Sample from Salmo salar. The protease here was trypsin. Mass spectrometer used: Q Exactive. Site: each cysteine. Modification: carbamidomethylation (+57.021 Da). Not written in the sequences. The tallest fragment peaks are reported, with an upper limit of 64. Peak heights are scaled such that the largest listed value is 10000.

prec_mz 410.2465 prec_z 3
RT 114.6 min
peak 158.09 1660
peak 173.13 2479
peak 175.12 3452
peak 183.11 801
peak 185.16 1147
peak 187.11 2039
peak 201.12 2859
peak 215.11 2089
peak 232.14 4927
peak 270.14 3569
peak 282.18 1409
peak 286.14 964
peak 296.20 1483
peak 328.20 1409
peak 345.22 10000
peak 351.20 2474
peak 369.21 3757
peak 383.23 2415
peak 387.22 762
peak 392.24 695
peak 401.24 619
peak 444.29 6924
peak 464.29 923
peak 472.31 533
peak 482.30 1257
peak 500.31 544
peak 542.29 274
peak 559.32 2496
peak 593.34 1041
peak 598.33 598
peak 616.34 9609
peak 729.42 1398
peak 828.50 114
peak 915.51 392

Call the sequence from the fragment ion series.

With a charge of 3+, the precursor at m/z 410.2465 amounts to 1227.718 Da as a neutral molecule.

y series, C-terminal end first, starting from the mass of water plus a proton (19.018):
y1 175.12: +156.10 = R
y2 232.14: +57.02 = G
y3 345.22: +113.08 = L/I
y4 444.29: +99.07 = V
y5 559.32: +115.03 = D
y6 616.34: +57.02 = G
y7 729.42: +113.08 = L/I
The gap from the last y ion to the whole peptide (MH+) is 499.30, which corresponds to unidentified residues

b ladder, read from the N-terminal end, beginning with a proton (1.007):
b2 201.12: +200.11 = a gap consistent with L/I + S, or T + V
b4 401.24: +200.12 = a gap consistent with L/I + S, or T + V
b5 500.31: +99.07 = V

That gives [200.11 Da][200.12 Da]VLGDVLGR; these steps do not settle the rest. L stands for leucine or isoleucine, which have the same mass.

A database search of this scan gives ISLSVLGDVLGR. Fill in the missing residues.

200.11 = IS (calculated 200.116)
200.12 = LS (calculated 200.116)
The whole peptide comes to 1227.719 Da, against 1227.718 measured.

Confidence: 0.99
Matched peaks:
y3	345.22
y6	616.34
y4	444.29
y2	232.14
y1	175.12
b2	201.12
y5	559.32
a2	173.13
b4-H2O	383.23
y2-NH3	215.11
internal SV	187.11
y1-NH3	158.09
b3-H2O	296.20
y3-NH3	328.20
y7	729.42
b5-H2O	482.30
internal LGD	286.14
b2-H2O	183.11
internal SLSV	387.22
b4	401.24
y6-H2O	598.33
b5	500.31
a5	472.31
y5-NH3	542.29